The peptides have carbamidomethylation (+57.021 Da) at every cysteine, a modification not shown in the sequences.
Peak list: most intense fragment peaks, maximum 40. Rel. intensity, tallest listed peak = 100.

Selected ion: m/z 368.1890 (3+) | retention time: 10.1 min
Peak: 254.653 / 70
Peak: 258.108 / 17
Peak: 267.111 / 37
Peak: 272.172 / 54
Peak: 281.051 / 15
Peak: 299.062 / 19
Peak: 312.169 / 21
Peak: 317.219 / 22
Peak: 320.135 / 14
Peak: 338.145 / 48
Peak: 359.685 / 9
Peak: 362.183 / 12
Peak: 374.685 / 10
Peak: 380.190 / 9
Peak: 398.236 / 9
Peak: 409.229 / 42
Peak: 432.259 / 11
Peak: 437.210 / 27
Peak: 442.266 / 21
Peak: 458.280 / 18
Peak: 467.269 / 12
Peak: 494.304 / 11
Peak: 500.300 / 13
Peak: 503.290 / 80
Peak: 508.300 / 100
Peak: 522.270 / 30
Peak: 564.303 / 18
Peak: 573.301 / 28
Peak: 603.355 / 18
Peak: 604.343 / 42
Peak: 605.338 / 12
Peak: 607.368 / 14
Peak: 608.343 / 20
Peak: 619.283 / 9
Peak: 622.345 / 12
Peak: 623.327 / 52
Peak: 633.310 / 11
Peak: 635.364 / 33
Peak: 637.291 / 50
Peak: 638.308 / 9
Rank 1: EHAVYGEAVK (almost certain)
Mass error: -0.3 ppm; Share of listed intensity explained: 24%; Residues the ladder does not order: E1-H2, G6-E7, A8-K10
Ions assigned:
317.219: y3
503.290: y5
267.111: b2
338.145: b3
437.210: b4
320.135: b3-H2O
362.183: precursor-H2O³⁺
258.108: internal GEA

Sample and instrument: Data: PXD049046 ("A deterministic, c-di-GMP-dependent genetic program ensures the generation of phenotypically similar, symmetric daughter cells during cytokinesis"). The sample is from Myxococcus xanthus. Sample details: material: cells; treatment: biotin 100 µM and cephalexin 35 µg/ml; time: 4 h; medium: 1% CTT liquid medium; extract: streptavidin enrichment of biotinylated proteins, on-bead tryptic digest. The peptides result from digestion with trypsin. The spectra come from Orbitrap Exploris 480, and fragmentation was by HCD.